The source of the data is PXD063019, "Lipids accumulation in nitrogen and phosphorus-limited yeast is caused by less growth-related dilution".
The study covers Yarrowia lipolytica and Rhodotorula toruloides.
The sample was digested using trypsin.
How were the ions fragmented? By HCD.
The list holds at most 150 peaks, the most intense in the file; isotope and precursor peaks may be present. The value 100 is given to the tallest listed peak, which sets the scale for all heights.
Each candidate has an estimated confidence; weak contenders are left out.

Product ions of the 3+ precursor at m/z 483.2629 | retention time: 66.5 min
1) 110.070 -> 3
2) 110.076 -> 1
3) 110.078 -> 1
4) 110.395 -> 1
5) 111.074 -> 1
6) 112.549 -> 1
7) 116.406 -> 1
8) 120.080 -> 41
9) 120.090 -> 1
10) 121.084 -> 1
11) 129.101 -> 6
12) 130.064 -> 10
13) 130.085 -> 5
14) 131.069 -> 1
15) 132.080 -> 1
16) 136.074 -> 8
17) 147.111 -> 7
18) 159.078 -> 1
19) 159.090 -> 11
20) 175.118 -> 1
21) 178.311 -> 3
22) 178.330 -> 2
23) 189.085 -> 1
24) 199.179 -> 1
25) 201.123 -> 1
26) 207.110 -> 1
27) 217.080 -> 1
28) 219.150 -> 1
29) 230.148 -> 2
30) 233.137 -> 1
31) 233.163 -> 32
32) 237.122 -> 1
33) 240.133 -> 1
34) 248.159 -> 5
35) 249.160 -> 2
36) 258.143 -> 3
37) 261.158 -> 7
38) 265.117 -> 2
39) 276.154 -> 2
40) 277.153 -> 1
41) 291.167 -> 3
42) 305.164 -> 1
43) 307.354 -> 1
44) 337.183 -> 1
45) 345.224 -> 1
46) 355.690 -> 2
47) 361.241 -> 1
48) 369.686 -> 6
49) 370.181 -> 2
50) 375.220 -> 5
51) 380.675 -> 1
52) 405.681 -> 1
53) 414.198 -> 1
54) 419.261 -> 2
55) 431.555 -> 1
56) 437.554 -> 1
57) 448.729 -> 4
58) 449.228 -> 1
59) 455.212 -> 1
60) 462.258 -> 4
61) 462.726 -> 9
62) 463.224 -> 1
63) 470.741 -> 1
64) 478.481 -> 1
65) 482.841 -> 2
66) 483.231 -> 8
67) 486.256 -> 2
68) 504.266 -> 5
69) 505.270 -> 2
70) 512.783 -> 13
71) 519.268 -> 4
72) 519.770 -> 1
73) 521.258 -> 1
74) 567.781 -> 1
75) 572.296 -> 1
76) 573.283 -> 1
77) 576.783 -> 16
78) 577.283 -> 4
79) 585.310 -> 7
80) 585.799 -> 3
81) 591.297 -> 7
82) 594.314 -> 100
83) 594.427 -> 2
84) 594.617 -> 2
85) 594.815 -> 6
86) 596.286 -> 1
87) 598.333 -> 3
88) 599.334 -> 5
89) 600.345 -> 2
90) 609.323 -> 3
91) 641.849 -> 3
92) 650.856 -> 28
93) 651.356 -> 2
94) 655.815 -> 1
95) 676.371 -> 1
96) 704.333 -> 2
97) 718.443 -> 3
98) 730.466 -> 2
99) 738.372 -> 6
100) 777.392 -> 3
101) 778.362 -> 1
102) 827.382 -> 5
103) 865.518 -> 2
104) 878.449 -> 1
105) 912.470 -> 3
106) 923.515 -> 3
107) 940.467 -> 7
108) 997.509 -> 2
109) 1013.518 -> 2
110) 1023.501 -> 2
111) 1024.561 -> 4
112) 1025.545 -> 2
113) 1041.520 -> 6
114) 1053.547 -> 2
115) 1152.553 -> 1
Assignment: FLYTFRMQLTK, probability 99%
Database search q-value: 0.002
Measured neutral mass: 1446.767 Da
Residues the ladder does not order: F5-Q8
Interpreted peaks: 147.111 (y1), 248.159 (y2), 361.241 (y3), 923.515 (y7), 462.258 (y7(2+)), 1024.561 (y8), 512.783 (y8(2+)), 594.314 (y9(2+)), 650.856 (y10(2+)), 261.158 (b2), 129.101 (y1-H2O), 130.085 (y1-NH3), 230.148 (y2-H2O), 504.266 (y8-NH3(2+)), 585.310 (y9-H2O(2+)), 585.799 (y9-NH3(2+)), 641.849 (y10-H2O(2+)), 233.163 (a2), 237.122 (int(YT-CO)), 249.160 (int(LY-CO)), 265.117 (int(YT)), 277.153 (int(LY)), 120.080 (Imm-F), 136.074 (Imm-Y), 121.084 (Imm-F+i), 594.815 (y9(2+)+i), 651.356 (y10(2+)+i)